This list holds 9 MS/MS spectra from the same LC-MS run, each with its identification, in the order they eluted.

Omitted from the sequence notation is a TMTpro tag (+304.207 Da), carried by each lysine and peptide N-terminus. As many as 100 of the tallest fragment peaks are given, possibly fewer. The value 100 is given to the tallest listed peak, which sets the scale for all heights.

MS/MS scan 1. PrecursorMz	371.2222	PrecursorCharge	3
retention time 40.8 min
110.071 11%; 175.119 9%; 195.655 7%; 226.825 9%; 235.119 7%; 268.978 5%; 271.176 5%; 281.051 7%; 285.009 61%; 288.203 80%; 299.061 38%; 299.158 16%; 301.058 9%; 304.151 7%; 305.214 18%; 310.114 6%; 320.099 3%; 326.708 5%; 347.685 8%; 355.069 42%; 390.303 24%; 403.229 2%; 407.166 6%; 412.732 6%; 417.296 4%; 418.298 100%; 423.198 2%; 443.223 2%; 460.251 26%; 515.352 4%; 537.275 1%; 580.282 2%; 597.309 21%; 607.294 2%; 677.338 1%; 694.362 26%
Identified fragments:
175.12 y1 +R
288.20 y2 +I
403.23 y3 +D
460.25 y4 +G
597.31 y5 +H
299.16 y5^2
694.36 y6 +P
347.69 y6^2
418.30 b1 +I
515.35 b2 +P
326.71 b3^2 +H
412.73 b5^2 +GD
271.18 y2-NH3
443.22 y4-NH3
580.28 y5-NH3
677.34 y6-NH3
390.30 a1
235.12 PH internal
310.11 HGD internal
407.17 PHGD internal
423.20 HGDI internal
110.07 imm(H)
305.21 tag ion
Sequence: IPHGDIR
Confidence: 0.99
Monoisotopic mass: 1110.6470 Da | Explained intensity: 66% | Backbone bonds with an ion: 6 of 6 | Residues the ladder does not order: none

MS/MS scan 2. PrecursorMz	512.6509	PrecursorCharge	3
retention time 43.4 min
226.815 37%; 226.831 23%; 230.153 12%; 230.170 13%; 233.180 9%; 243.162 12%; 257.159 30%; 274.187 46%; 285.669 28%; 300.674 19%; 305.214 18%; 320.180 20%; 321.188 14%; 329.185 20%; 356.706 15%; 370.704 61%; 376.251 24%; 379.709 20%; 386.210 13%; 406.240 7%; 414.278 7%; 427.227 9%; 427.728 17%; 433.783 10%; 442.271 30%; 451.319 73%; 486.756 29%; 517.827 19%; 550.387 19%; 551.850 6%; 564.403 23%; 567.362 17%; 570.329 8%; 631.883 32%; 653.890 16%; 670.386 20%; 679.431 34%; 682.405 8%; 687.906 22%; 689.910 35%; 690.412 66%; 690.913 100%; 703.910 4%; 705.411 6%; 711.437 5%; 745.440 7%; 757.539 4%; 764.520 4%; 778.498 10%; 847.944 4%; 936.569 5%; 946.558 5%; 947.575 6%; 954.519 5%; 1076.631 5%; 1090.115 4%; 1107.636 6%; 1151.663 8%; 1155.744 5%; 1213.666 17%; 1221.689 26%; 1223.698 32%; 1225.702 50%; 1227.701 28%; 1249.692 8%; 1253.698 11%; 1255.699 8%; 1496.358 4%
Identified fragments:
274.19 y2 +VR
670.39 y6
551.85 y7^2 +K
433.78 b2^2 +EK
517.83 b4^2 +PA
567.36 b5^2 +V
631.88 b6^2 +E
257.16 y2-NH3
305.21 tag ion
Sequence: EKPAVEVR
Confidence: 0.90
Monoisotopic mass: 1534.9328 Da | Explained intensity: 15% | Backbone bonds with an ion: 5 of 7 | Residues the ladder does not order: P3-A4, V7-R8

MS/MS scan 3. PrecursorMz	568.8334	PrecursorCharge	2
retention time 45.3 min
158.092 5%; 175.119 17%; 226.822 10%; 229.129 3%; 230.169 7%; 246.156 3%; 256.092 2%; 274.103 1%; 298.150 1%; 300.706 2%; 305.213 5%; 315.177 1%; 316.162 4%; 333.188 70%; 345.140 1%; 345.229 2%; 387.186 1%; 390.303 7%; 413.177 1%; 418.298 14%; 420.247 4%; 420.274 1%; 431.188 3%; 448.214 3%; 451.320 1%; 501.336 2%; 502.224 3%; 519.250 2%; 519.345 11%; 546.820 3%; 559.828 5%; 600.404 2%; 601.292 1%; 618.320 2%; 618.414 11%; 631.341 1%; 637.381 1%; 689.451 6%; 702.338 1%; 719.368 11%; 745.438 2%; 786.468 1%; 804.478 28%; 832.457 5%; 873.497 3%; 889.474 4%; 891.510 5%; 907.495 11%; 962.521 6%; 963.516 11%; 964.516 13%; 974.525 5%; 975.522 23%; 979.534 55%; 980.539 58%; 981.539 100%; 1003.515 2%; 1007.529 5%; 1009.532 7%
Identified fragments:
175.12 y1 +R
246.16 y2 +A
333.19 y3 +S
448.21 y4 +D
519.25 y5 +A
618.32 y6 +V
719.37 y7 +T
418.30 b1 +L
519.35 b2 +T
618.41 b3 +V
689.45 b4 +A
804.48 b5 +D
891.51 b6 +S
158.09 y1-NH3
229.13 y2-NH3
315.18 y3-H2O
316.16 y3-NH3
431.19 y4-NH3
502.22 y5-NH3
601.29 y6-NH3
702.34 y7-NH3
501.34 b2-H2O
600.40 b3-H2O
786.47 b5-H2O
873.50 b6-H2O
390.30 a1
559.83 parent-H2O^2
256.09 ADS-H2O internal
274.10 ADS internal
345.14 ADSA internal
387.19 TVAD internal
305.21 tag ion
Sequence: LTVADSAR
Confidence: 0.99
Monoisotopic mass: 1135.6522 Da | Explained intensity: 41% | Backbone bonds with an ion: 7 of 7 | Residues the ladder does not order: none

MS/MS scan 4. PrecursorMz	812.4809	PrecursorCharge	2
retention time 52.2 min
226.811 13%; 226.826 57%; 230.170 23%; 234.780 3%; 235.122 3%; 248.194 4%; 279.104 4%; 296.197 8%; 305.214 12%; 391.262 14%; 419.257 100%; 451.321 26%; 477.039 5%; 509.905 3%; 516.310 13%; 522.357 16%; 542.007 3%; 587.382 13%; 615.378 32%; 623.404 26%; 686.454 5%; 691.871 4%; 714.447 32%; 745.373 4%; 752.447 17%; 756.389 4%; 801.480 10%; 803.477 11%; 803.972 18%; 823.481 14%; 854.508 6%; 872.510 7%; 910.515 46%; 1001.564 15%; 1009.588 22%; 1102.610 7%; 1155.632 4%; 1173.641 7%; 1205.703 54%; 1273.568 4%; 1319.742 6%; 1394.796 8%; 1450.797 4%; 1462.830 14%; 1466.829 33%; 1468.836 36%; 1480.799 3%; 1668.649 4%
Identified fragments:
451.32 y1 +K
522.36 y2 +A
623.40 y3 +T
752.45 y4 +E
823.48 y5 +A
910.52 y6 +S
1009.59 y7 +V
1205.70 y9 +PV
419.26 b1 +N
516.31 b2 +P
615.38 b3 +V
714.45 b4 +V
801.48 b5 +S
872.51 b6 +A
1001.56 b7 +E
1102.61 b8 +T
1173.64 b9 +A
854.51 b6-H2O
1155.63 b9-H2O
391.26 a1
587.38 a3
686.45 a4
803.48 parent-H2O^2
803.97 parent-NH3^2
296.20 PVV internal
305.21 tag ion
Sequence: NPVVSAETAK
Confidence: 0.99
Monoisotopic mass: 1622.9489 Da | Explained intensity: 69% | Backbone bonds with an ion: 9 of 9 | Residues the ladder does not order: none

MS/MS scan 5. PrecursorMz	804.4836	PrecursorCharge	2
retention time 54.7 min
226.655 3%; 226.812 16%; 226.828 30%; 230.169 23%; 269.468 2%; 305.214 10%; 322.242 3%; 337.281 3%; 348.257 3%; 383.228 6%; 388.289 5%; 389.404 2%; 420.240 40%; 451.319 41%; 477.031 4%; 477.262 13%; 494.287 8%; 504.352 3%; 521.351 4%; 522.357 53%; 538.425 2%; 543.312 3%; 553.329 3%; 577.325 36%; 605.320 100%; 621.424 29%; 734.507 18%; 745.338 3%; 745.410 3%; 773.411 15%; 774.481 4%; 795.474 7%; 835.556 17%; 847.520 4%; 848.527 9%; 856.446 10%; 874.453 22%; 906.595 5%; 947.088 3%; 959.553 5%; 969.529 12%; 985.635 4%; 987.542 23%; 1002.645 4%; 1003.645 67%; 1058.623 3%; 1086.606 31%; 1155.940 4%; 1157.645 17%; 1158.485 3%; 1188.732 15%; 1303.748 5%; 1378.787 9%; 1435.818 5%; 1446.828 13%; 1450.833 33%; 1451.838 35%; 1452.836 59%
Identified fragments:
451.32 y1 +K
522.36 y2 +A
621.42 y3 +V
734.51 y4 +L
835.56 y5 +T
906.60 y6 +A
1003.65 y7 +P
1188.73 y9 +GQ
420.24 b1 +D
477.26 b2 +G
605.32 b3 +Q
773.41 b5 +PA
874.45 b6 +T
987.54 b7 +L
1086.61 b8 +V
1157.65 b9 +A
985.64 y7-H2O
856.45 b6-H2O
969.53 b7-H2O
577.33 a3
745.41 a5
795.47 parent-H2O^2
383.23 PATL internal
553.33 PATLVA internal
305.21 tag ion
Sequence: DGQPATLVAK
Confidence: 0.99
Monoisotopic mass: 1606.9540 Da | Explained intensity: 65% | Backbone bonds with an ion: 9 of 9 | Residues the ladder does not order: none

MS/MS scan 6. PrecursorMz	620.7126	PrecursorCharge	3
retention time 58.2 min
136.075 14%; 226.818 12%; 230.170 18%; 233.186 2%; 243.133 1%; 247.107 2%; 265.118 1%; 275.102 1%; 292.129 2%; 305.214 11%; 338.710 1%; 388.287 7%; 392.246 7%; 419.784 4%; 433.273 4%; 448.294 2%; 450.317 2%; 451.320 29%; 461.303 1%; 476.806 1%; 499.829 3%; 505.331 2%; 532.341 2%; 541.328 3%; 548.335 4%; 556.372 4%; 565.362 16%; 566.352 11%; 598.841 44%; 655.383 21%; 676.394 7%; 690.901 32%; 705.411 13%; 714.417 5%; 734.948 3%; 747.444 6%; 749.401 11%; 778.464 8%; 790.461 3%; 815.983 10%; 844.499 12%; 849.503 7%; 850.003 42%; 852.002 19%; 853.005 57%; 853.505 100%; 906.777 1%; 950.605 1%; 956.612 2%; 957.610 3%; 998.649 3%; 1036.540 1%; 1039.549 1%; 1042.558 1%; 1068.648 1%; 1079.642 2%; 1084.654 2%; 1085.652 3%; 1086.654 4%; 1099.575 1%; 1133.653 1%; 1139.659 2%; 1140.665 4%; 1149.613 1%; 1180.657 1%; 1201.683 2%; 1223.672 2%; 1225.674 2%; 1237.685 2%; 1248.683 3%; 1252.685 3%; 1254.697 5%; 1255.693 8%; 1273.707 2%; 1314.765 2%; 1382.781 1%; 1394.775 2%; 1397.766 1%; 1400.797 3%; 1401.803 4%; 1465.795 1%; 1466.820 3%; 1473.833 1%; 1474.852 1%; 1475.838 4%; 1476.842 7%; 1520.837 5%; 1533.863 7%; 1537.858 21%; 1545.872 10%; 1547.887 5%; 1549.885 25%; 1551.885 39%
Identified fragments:
451.32 y1 +K
566.35 y2 +D
998.65 y3 +K
499.83 y3^2
556.37 y4^2 +I
734.95 y7^2 +LDE
392.25 b1 +S
505.33 b2 +L
749.40 b4 +DE
705.41 b7^2 +IKD
548.34 y2-H2O
305.21 tag ion
Sequence: SLDEIKDK
Confidence: 0.90
Monoisotopic mass: 1859.1186 Da | Explained intensity: 13% | Backbone bonds with an ion: 6 of 7 | Residues the ladder does not order: D3-E4

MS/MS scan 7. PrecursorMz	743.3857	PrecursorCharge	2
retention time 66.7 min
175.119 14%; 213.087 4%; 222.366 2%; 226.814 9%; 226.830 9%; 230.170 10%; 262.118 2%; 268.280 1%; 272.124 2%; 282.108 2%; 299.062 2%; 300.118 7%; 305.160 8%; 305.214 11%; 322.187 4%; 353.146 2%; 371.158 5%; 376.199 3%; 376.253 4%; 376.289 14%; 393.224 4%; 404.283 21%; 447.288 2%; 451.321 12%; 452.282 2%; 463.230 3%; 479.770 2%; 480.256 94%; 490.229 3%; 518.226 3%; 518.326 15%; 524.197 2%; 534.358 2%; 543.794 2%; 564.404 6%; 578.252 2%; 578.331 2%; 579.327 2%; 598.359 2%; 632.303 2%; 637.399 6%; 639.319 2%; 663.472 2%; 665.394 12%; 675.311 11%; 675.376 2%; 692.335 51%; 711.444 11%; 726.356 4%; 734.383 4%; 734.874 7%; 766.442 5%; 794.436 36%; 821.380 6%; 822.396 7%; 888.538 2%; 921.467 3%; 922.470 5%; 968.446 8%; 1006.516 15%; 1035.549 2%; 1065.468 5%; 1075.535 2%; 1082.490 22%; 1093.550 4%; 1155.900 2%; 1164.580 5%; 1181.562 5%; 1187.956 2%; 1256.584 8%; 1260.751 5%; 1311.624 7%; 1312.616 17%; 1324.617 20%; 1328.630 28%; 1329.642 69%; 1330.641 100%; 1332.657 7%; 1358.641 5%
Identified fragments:
175.12 y1 +R
322.19 y2 +F
393.22 y3 +A
480.26 y4 +S
692.34 y6 +PD
821.38 y7 +E
968.45 y8 +F
1082.49 y9 +N
404.28 b1 +V
518.33 b2 +N
665.39 b3 +F
794.44 b4 +E
1006.52 b6 +PD
1093.55 b7 +S
1164.58 b8 +A
305.16 y2-NH3
376.20 y3-NH3
463.23 y4-NH3
578.25 y5-NH3
675.31 y6-NH3
1065.47 y9-NH3
1075.54 b7-H2O
376.29 a1
637.40 a3
766.44 a4
734.38 parent-H2O^2
734.87 parent-NH3^2
213.09 PD internal
262.12 NF internal
282.11 PDS-H2O internal
300.12 PDS internal
371.16 PDSA internal
518.23 PDSAF internal
305.21 tag ion
Sequence: VNFEPDSAFR
Confidence: 0.99
Monoisotopic mass: 1484.7584 Da | Explained intensity: 51% | Backbone bonds with an ion: 8 of 9 | Residues the ladder does not order: P5-D6
Further peaks fit a co-eluting peptide: AAMEDVLK, charge 2, m/z 742.94; its peaks: b2 447.29, y1 451.32, y2 564.40, b3 578.33, y3 663.47, b5 822.40, b6 921.47

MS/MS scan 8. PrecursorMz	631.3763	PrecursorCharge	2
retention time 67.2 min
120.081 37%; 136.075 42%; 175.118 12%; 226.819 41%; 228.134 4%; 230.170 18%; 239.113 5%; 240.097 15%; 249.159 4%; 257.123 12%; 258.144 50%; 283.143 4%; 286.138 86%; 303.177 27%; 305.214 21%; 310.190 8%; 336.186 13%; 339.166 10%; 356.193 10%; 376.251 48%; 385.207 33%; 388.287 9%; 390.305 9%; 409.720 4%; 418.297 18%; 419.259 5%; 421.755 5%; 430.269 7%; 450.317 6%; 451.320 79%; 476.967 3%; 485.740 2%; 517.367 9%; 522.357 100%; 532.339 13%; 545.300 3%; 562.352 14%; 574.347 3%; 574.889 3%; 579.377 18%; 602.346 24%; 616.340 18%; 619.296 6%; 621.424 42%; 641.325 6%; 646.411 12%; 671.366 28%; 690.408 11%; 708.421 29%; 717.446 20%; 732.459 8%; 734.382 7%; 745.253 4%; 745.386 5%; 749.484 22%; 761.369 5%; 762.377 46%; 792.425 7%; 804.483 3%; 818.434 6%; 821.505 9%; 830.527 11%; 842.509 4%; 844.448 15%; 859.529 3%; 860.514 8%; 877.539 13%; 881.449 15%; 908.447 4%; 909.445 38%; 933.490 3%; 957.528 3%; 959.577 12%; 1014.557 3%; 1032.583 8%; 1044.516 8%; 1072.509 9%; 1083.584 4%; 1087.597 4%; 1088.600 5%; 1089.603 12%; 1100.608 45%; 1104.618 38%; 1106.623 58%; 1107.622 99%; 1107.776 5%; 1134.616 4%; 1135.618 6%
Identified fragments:
175.12 y1 +R
303.18 y2 +Q
545.30 y4 +LE
616.34 y5 +A
745.39 y6 +E
844.45 y7 +V
418.30 b1 +I
517.37 b2 +V
646.41 b3 +E
717.45 b4 +A
830.53 b5 +L
959.58 b6 +E
390.31 a1
305.21 tag ion
Sequence: IVEALEQR
Confidence: 0.90
Monoisotopic mass: 1260.7362 Da | Explained intensity: 12% | Backbone bonds with an ion: 7 of 7 | Residues the ladder does not order: none

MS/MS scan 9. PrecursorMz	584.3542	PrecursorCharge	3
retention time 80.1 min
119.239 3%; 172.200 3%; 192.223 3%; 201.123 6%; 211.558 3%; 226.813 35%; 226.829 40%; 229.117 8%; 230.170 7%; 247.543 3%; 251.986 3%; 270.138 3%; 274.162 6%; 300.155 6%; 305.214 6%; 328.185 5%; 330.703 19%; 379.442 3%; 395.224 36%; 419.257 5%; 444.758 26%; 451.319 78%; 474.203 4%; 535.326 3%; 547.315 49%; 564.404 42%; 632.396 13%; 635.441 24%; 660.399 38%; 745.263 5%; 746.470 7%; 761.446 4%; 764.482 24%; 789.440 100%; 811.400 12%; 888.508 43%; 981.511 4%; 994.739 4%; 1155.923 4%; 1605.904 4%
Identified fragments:
451.32 y1 +K
564.40 y2 +L
635.44 y3 +A
764.48 y4 +E
419.26 b1 +N
547.32 b3 +AG
660.40 b4 +I
789.44 b5 +E
888.51 b6 +V
746.47 y4-H2O
761.45 a5
201.12 EV-CO internal
229.12 EV internal
300.16 GIE internal
328.19 EVV internal
305.21 tag ion
Sequence: NAGIEVVEALK
Confidence: 0.99
Monoisotopic mass: 1750.0486 Da | Explained intensity: 64% | Backbone bonds with an ion: 9 of 10 | Residues the ladder does not order: A2-G3

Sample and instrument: The proteins were cleaved with trypsin. The measurements were made on Orbitrap Fusion Lumos.